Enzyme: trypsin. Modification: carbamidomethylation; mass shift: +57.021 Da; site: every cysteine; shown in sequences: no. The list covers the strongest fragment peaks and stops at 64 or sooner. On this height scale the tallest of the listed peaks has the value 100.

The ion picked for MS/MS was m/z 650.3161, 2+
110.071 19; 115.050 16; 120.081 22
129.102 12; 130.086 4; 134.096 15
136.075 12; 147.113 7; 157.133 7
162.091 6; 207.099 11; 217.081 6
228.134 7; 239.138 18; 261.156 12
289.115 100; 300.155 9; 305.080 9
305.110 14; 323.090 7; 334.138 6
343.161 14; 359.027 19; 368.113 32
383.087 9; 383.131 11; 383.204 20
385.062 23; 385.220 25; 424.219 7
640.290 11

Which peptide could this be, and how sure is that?
1) [Carbamyl]-ALDFAVSEYNK (confidence 85%)

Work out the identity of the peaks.
b1 at 115.050; Imm-F at 120.081; y1-H2O at 129.102; y1-NH3 at 130.086; Imm-Y at 136.075; y1 at 147.113; b2 at 228.134; y2 at 261.156; internal DFA at 334.138; b3 at 343.161; y3 at 424.219; y5 at 640.290